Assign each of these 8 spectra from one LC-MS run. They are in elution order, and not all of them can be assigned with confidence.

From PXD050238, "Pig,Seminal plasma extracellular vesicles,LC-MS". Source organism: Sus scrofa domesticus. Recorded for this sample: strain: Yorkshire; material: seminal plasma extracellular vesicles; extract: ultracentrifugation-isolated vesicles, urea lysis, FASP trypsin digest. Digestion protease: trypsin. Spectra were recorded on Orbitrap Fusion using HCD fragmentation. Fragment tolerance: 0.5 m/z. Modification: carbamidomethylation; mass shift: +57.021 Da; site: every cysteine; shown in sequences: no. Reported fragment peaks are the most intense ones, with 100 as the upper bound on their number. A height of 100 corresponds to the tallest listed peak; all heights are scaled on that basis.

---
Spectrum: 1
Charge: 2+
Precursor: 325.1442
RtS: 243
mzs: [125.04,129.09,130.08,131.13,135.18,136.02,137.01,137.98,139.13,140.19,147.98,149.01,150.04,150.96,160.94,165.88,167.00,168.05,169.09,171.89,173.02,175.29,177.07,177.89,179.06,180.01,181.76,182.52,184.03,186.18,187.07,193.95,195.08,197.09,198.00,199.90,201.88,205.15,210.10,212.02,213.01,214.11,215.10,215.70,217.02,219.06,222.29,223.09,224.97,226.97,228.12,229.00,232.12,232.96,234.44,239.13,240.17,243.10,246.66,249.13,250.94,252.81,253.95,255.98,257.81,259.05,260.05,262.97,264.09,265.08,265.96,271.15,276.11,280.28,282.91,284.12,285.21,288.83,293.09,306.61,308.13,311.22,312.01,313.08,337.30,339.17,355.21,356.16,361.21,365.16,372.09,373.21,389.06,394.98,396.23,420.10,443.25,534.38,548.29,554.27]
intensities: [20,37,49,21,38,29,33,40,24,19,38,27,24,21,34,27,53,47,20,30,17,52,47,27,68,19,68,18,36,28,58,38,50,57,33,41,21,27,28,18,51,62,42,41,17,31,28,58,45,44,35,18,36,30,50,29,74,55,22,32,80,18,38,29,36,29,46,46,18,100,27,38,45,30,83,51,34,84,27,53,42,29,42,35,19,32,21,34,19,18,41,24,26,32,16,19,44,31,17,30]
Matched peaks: nothing assigned
Best candidate: no reliable match
Precursor neutral mass: 648.274 Da

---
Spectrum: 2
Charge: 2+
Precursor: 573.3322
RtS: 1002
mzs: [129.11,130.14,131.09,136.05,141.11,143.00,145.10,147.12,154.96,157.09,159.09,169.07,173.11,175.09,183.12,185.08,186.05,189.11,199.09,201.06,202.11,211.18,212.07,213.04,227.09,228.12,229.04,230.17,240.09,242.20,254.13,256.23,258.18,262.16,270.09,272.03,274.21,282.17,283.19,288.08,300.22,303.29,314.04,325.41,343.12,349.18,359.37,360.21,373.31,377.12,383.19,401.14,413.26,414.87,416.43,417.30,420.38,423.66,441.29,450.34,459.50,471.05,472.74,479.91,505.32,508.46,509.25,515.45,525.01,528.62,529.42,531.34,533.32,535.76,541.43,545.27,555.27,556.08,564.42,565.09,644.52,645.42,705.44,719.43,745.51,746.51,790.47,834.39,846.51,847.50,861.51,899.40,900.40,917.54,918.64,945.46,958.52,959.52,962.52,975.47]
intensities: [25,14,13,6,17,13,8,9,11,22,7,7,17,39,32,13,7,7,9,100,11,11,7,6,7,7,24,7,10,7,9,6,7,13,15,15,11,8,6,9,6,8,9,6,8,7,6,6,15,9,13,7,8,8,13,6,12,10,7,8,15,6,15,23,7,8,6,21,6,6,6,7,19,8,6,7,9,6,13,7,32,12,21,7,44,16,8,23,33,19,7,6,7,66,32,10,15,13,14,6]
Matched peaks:
y1: 175.09
y2: 303.29
y3: 416.43
y4: 515.45
y5: 644.52
y6: 745.51
y7: 846.51
y8: 917.54
y8++: 459.50
b2: 229.04
b3: 300.22
b4: 401.14
y1-H2O: 157.09
b2-H2O: 211.18
b3-H2O: 282.17
b4-H2O: 383.19
a2: 201.06
y6++ or a4: 373.31
p-H2O++: 564.42
y5 isotope: 645.42
y6 isotope: 746.51
y7 isotope: 847.50
y8 isotope: 918.64
Best candidate: EVATTEVLKR 99%
Matched intensity: 43%
Precursor neutral mass: 1144.650 Da

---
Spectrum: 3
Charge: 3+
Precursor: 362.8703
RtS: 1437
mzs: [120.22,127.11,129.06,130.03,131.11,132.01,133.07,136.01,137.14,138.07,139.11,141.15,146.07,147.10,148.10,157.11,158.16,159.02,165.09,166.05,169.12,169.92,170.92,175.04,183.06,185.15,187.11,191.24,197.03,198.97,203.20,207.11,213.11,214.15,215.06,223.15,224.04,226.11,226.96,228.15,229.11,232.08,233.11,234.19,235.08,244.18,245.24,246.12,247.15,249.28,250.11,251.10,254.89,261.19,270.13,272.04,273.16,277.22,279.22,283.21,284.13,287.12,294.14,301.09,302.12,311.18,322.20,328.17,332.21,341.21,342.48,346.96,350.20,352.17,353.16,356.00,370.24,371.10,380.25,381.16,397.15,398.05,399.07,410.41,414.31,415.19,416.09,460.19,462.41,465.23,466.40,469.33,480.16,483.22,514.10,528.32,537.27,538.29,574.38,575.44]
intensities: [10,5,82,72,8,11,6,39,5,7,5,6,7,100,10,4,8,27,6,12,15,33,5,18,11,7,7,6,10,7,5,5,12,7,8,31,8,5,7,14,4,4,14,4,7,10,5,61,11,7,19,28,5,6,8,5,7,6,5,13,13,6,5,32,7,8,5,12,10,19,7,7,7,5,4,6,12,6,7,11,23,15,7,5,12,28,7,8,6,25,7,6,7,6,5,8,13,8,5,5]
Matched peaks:
y1: 147.10
y4++: 223.15
y7++: 415.19
b4: 528.32
y1-H2O: 129.06
b3-NH3: 397.15
b3 or b7++: 414.31
Best candidate: QERNDIALK 20%; else ETANQAILAR 10%
More than one peptide fits the precursor and some of the fragments.
Precursor neutral mass: 1085.589 Da

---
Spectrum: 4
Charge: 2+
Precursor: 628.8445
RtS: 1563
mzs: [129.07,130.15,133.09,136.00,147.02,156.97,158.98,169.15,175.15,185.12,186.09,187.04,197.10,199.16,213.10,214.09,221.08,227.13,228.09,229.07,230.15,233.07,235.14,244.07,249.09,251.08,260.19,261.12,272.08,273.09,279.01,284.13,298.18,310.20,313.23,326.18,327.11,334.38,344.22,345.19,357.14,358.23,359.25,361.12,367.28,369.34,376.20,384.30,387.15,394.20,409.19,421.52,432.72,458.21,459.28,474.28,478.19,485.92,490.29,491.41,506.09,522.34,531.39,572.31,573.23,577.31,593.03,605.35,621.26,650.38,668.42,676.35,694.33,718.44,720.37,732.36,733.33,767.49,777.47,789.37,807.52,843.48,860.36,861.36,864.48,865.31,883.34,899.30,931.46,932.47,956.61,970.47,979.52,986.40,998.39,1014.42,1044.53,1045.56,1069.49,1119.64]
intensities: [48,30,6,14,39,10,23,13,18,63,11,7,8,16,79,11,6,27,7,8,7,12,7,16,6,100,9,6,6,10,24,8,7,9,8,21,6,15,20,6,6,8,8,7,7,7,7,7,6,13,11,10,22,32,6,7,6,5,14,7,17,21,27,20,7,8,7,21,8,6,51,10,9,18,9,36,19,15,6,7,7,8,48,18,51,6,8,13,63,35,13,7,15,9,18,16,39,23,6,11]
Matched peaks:
y1: 175.15
y3: 361.12
y4: 458.21
y5: 572.31
y6: 732.36
y7: 860.36
y8: 931.46
y9: 1044.53
b2: 213.10
b3: 326.18
y3-NH3: 344.22
a2: 185.12
a3: 298.18
a4: 369.34
y4 isotope: 459.28
y5 isotope: 573.23
y6 isotope: 733.33
y7 isotope: 861.36
y8 isotope: 932.47
y9 isotope: 1045.56
Best candidate: VLLAQCNPSVR 99%
Matched intensity: 34%
Precursor neutral mass: 1255.674 Da

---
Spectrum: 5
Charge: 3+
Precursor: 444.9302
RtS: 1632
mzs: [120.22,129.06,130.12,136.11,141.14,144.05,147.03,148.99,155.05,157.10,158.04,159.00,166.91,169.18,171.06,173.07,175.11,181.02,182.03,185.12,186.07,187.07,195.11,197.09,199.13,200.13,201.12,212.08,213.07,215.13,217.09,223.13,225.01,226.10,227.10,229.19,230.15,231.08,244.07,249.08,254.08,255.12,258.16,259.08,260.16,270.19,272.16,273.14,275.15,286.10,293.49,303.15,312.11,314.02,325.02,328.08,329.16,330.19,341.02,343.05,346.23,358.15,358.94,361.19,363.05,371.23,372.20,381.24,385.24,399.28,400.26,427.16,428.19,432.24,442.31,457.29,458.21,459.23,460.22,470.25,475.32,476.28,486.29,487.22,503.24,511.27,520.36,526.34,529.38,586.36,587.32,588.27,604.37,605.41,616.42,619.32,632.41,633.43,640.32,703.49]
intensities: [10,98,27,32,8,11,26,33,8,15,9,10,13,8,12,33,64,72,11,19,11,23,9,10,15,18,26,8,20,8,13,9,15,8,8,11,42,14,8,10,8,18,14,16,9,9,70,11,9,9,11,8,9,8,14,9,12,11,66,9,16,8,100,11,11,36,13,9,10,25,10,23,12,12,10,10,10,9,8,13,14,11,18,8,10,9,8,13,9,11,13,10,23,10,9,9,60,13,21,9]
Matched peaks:
y1: 147.03
y2: 275.15
y3: 346.23
y4: 475.32
y5: 604.37
y6++: 358.94
b4: 442.31
b5: 529.38
b6: 616.42
y1-H2O: 129.06
y5 isotope: 605.41
Best candidate: KSLLSSLEEAKK 95%
Matched intensity: 18%
Precursor neutral mass: 1331.769 Da

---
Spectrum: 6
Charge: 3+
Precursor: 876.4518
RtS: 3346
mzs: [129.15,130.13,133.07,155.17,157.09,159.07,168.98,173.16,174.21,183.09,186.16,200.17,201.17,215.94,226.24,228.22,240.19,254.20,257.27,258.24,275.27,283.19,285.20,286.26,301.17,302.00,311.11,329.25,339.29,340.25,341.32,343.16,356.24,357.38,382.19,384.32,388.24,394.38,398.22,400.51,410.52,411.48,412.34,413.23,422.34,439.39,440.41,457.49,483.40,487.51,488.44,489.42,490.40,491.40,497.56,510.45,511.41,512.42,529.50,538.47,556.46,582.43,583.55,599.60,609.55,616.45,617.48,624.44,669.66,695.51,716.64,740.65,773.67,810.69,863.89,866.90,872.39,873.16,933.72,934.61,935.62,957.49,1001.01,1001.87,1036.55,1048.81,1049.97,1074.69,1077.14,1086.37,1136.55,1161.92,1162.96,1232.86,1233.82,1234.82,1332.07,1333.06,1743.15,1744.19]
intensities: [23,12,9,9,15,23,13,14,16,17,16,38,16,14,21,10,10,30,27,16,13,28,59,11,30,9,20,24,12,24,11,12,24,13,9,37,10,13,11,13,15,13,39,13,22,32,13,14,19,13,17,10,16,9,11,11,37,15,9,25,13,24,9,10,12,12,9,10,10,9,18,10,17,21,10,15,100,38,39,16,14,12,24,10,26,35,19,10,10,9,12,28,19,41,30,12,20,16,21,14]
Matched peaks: nothing assigned
Best candidate: not identified
Precursor neutral mass: 2626.334 Da

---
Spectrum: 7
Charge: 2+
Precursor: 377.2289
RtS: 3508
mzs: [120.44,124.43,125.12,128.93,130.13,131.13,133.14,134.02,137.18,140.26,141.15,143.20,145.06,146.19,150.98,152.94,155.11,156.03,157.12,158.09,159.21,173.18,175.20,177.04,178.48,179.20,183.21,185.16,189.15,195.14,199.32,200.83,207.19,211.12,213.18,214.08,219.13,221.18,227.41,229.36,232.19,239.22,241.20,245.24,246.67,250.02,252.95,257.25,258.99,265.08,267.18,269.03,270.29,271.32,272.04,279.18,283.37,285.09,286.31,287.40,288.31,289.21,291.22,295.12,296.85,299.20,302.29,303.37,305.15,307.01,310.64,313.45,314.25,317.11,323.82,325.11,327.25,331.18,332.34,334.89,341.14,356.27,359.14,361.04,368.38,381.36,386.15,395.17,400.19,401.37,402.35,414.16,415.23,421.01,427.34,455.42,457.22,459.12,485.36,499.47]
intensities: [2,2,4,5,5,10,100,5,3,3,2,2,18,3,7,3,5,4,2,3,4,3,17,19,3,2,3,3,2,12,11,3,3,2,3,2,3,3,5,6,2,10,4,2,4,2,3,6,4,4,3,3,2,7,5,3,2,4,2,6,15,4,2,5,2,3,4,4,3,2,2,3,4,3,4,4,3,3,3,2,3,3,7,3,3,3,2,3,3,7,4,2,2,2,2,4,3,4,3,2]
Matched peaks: nothing assigned
Best candidate: no peptide assigned
Precursor neutral mass: 752.443 Da

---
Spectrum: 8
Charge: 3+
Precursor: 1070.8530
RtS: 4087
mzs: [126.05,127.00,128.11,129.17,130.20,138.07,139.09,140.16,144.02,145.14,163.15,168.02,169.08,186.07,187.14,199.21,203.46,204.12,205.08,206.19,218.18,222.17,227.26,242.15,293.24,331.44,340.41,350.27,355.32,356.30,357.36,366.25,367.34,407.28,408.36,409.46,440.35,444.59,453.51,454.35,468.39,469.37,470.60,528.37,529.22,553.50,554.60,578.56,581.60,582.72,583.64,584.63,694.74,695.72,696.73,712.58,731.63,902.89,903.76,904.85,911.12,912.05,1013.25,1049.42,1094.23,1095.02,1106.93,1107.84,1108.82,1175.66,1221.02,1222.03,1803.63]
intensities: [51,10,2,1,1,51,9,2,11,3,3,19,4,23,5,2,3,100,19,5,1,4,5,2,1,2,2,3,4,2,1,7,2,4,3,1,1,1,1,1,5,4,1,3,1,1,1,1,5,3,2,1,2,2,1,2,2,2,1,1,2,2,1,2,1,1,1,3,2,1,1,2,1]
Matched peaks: nothing assigned
Best candidate: no reliable match
Precursor neutral mass: 3209.537 Da